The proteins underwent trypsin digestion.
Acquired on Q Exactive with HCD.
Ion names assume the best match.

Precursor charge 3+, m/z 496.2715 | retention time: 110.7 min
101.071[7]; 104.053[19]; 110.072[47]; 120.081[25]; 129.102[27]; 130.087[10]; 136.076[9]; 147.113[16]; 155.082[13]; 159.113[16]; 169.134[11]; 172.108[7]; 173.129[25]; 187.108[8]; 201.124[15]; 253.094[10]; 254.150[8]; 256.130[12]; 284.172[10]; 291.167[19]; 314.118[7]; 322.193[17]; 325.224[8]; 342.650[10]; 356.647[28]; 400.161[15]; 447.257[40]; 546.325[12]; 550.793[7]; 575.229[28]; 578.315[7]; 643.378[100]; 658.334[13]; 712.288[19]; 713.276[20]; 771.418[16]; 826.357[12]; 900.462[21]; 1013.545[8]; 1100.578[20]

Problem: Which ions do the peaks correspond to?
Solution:
  110.07 imm. H
  129.10 y1-H2O
  130.09 y1-NH3
  147.11 y1
  173.13 a2
  201.12 b2
  284.17 y2
  550.79 y9++
  658.33 y5
  771.42 y6
  900.46 y7
  1013.55 y8
  1100.58 y9

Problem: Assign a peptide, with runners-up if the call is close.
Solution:
1. ISSVSLELC(+57.02)TLHK	almost certain, 99%